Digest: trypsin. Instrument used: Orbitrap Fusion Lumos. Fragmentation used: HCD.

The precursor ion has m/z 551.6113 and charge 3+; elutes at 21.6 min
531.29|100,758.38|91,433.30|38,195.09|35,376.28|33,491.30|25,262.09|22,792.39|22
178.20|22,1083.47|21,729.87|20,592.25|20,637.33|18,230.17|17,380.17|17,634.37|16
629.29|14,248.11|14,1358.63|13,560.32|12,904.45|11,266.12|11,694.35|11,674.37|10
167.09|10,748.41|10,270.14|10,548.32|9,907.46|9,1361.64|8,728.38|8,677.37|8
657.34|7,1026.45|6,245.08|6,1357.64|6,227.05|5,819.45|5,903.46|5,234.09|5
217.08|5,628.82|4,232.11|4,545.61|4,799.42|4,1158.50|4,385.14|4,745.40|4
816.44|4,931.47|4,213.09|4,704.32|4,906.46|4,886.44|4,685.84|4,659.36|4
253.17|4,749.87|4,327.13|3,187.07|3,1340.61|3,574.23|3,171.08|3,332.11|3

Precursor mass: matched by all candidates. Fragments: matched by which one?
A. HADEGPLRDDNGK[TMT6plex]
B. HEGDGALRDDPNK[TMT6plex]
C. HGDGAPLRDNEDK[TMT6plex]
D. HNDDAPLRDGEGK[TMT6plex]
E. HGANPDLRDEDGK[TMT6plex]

HGANPDLRDEDGK[TMT6plex], candidate E. How many b and y ions does each candidate match? 3 for A, 2 for B, 5 for C, 3 for D and 14 for E.

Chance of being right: 0.99
Identified fragments: 376.28 y1, 433.30 y2, 548.32 y3, 677.37 y4, 792.39 y5, 531.29 y7^2+, 637.33 y9^2+, 694.35 y10^2+, 729.87 y11^2+, 758.38 y12^2+, 195.09 b2, 266.12 b3, 380.17 b4, 592.25 b6, 659.36 y4-H2O, 931.47 y6-NH3, 628.82 y9-NH3^2+, 685.84 y10-NH3^2+, 749.87 y12-NH3^2+, 248.11 b3-H2O, 574.23 b6-H2O, 167.09 a2, 545.61 precursor-H2O^3+, 213.09 internal PD, 217.08 internal DE-CO, 245.08 internal DE, 327.13 internal NPD, 230.17 intact tag